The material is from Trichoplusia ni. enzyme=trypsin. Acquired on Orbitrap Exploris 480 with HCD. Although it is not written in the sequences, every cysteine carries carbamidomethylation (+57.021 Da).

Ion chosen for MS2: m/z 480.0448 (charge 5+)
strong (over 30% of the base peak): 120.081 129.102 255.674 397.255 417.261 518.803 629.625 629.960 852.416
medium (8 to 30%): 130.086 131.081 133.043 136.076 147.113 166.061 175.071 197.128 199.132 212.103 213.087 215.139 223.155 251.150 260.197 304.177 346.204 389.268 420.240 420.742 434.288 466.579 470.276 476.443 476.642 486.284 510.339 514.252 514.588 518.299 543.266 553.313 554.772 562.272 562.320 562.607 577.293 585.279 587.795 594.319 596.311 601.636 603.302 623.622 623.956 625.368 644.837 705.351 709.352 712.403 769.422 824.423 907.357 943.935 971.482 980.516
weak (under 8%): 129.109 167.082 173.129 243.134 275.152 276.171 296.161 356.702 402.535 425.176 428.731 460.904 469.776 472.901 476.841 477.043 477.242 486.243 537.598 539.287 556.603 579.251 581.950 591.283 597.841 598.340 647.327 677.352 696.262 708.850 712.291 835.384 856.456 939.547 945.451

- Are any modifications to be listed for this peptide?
  No, there is none to report.

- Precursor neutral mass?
  2395.188 Da. Working: subtract the proton mass 1.00728 from the m/z, then multiply by 5.

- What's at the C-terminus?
  It is lysine (K).

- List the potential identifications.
  * RFLCQFKPNPHDSGSDLHIK (99%)

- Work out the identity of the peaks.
  120.081: imm. F
129.102: y1-H2O
130.086: y1-NH3
133.043: imm. C(cam)
147.113: y1
199.132: y3 2+
212.103: int(PN)
223.155: int(LH-CO)
251.150: int(LH)
255.674: y4 2+
260.197: y2
276.171: int(FK)
304.177: b2
356.702: y6 2+
389.268: a3
397.255: y3
402.535: y11 3+
417.261: b3
428.731: y8 2+
472.901: y13 3+
476.443: prec-H2O 5+
476.642: prec-NH3 5+
476.841: prec-NH3 5+ M+1
477.043: prec-NH3 5+ M+2
477.242: y9-H2O 2+
486.243: y9 2+
510.339: y4
514.252: b12 3+
514.588: b12 3+ M+1
539.287: b8 2+
543.266: b13 3+
554.772: y10 2+
562.272: b14 3+
562.607: b14 3+ M+1
577.293: b4
587.795: b9-NH3 2+
591.283: b15 3+
596.311: b9 2+
603.302: y11 2+
625.368: y5
629.625: b16 3+
629.960: b16 3+ M+1
644.837: b10 2+
677.352: a5
705.351: b5
708.850: y13 2+
712.403: y6
769.422: y7
824.423: a6
835.384: b6-NH3
852.416: b6
856.456: y8
943.935: b16 2+
971.482: y9
980.516: b7

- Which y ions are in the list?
  y1, y2, y3, y4, y5, y6, y7, y8, y9, y10, y11 and y13.

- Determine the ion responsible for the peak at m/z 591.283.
  Ion b15 3+ is the peak at m/z 591.283: the first 15 residues (RFLCQFKPNPHDSGS), charge 3+.